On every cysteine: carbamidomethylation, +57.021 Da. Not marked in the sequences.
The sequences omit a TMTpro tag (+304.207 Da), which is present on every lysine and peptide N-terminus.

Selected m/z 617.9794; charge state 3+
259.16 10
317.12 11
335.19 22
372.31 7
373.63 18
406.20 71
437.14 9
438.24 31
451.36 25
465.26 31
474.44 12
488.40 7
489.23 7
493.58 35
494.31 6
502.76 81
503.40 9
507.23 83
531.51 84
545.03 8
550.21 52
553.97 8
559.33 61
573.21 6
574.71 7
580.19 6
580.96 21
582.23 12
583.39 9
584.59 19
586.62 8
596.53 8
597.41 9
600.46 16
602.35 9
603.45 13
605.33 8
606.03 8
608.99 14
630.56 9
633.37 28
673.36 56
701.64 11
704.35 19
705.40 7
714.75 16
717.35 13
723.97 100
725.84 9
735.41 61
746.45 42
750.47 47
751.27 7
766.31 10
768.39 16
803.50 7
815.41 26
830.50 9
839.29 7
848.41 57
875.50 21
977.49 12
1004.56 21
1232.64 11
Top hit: CPALEELDLTACR (99%)
Modified residues: only the fixed ones
Formula: C71[13C]7H131N19[15N]2O26S2
Explained intensity: 61%
Bonds covered: 11 of 12
Protein match: F-box/LRR-repeat protein 15 (FBXL15, Q9H469)
Measured neutral mass: 1850.916 Da
Peak annotations: 723.97: b10 2+ | 507.23: y4 | 502.76: b6 2+ | 406.20: y3 | 559.33: b7 2+ | 735.41: y6 | 848.41: y7 | 673.36: b9 2+ | 750.47: b11-H2O 2+ | 746.45: b4 | 438.24: b5 2+ | 465.26: b1 | 633.37: b3 | 335.19: y2 | 1004.56: b6 | 875.50: b5 | 717.35: y6-H2O | 977.49: y8 | 317.12: y2-H2O | 1232.64: b8 | 602.35: y5-H2O | 830.50: b12-H2O 2+ or y7-H2O | 605.33: a3 | 553.97: y9 2+ | 839.29: b12 2+

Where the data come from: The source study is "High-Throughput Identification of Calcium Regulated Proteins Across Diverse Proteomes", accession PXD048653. Sample from Homo sapiens. Digestion was done with trypsin. The fragmentation method was CID, and the measurements were made on Orbitrap Eclipse. Fragments were measured at unit resolution, so match them within 0.5 m/z.